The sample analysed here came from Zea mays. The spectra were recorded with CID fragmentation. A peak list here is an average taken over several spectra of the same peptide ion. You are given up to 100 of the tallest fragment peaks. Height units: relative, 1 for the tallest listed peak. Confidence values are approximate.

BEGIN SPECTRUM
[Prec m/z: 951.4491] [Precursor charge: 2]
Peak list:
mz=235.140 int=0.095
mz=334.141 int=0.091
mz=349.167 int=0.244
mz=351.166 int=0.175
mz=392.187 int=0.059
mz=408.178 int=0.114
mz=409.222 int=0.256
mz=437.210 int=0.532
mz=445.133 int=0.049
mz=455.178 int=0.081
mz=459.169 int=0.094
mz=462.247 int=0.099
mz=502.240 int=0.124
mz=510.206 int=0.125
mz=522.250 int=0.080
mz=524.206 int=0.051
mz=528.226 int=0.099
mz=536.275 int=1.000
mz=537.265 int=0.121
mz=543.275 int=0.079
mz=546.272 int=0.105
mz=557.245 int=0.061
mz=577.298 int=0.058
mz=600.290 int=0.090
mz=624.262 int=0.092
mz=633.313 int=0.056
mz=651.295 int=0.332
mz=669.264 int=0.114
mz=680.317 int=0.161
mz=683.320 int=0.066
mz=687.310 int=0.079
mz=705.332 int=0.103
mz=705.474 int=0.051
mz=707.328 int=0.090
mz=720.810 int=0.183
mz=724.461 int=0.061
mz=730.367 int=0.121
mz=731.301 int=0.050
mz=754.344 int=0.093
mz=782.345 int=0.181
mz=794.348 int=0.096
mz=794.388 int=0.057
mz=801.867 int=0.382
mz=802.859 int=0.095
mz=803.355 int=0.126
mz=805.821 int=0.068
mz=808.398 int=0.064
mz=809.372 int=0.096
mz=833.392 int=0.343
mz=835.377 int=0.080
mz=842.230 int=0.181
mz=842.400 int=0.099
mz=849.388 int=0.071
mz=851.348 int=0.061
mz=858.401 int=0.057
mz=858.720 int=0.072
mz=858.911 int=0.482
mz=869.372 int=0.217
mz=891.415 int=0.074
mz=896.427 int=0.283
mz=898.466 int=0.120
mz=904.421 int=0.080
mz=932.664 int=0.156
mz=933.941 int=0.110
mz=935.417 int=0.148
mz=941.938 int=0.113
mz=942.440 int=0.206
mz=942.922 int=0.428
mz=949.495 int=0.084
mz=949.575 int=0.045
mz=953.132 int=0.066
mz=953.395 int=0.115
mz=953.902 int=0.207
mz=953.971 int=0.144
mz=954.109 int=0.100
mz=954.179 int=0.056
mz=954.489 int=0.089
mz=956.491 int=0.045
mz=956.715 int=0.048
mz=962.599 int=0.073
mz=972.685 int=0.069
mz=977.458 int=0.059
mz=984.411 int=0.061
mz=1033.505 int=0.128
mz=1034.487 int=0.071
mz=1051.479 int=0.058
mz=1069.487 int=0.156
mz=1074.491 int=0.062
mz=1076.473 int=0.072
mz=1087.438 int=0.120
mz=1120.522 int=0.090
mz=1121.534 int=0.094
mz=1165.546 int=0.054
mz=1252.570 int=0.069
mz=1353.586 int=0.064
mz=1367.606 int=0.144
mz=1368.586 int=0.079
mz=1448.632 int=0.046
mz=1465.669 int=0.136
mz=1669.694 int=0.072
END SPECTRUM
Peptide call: GEIHVDMSSIQENIDSK [confident]
Chemical formula: C78H128N22O31S
Monoisotopic mass: 1900.8837 Da
Residues the ladder does not order: G1-E2, S9-I10, E12-N13, D15-K17
Annotated peaks: 349.167 = y3 | 437.210 = b4 | 462.247 = y4 | 536.275 = b5 | 651.295 = b6 | 705.332 = y6 | 720.810 = b13 2+ | 754.344 = a7 | 782.345 = b7 | 801.867 = y14 2+ | 833.392 = y7 | 849.388 = y15-H2O 2+ | 851.348 = b8-H2O | 858.401 = y15 2+ | 869.372 = b8 | 942.440 = precursor-H2O 2+ | 942.922 = precursor-NH3 2+ | 1033.505 = y9 | 1051.479 = b10-H2O | 1069.487 = b10 | 1120.522 = y10 | 1121.534 = y10 iso1 | 1448.632 = y13-NH3 | 1465.669 = y13